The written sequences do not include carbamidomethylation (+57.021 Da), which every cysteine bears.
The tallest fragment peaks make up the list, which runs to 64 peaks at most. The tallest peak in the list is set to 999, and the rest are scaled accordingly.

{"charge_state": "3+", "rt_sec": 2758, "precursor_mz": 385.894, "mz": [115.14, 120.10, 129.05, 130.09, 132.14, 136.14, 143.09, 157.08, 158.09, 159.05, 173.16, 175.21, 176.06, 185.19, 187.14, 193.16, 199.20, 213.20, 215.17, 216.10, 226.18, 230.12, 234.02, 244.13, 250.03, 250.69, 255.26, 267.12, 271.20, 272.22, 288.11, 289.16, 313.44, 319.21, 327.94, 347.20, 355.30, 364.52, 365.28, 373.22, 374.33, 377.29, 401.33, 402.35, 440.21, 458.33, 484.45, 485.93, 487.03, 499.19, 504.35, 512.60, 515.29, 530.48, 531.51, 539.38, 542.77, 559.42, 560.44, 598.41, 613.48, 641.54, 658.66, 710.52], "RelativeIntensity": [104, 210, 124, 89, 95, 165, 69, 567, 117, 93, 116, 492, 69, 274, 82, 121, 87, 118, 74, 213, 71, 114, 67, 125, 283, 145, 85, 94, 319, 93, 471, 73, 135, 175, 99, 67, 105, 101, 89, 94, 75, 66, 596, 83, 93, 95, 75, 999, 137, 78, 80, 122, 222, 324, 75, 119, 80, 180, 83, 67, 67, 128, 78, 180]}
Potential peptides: {"MRLPQEIIR": "98%"}
Chemical formula: C50H90N16O13S | Calculated mass: 1154.6594 Da | Bonds covered: 3 of 8 | Protein match: Thymidine phosphorylase (deoA, A0AAX3W9F8) | Position in protein: 1-9 | Taxon: Methylorubrum extorquens | Neutral mass: 1154.660 Da | Order taken from the database: M1-P4, E6-I8
Fragment ions: y3 or b3 = 401.33, y1-H2O = 157.08, y1 = 175.21, y2 or b2 = 288.11, y4 = 530.48, b2-NH3 or y2-NH3 = 271.20, b4++ = 250.03, a3 = 373.22, y4 M+1 = 531.51

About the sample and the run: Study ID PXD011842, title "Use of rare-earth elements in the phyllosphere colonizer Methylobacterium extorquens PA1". Sample source (organism): Methylorubrum extorquens PA1. Digestion: trypsin. Spectra were recorded on Orbitrap Fusion using HCD fragmentation. Fragment tolerance: 0.5 m/z.